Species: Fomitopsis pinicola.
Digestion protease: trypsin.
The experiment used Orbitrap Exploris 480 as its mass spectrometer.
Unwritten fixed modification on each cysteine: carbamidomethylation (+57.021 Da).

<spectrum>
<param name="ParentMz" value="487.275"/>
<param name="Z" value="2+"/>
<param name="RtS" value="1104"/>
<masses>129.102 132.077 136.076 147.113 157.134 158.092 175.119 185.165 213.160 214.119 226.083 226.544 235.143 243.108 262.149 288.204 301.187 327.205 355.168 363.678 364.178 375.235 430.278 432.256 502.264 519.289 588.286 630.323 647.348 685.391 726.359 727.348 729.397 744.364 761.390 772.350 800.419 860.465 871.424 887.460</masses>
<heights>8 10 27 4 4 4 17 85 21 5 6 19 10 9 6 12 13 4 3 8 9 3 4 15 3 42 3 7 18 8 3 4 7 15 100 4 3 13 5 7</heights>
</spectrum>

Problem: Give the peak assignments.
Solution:
158.092	y1-NH3
175.119	y1
185.165	a2
213.160	b2
214.119	VN internal
243.108	NQ internal
262.149	y2
327.205	b3
375.235	y3
432.256	y4
502.264	y5-NH3
519.289	y5
630.323	y6-NH3
647.348	y6
744.364	y7-NH3
761.390	y7
860.465	y8

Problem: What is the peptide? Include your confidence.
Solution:
- LVNQSGLSR, near certain, 99%

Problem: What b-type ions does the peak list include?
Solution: b2 and b3.

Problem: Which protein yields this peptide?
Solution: NADP-dependent oxidoreductase domain-containing protein (FOMPIDRAFT_1054845, S8EYW1, Fomitopsis schrenkii), residues 120 to 128.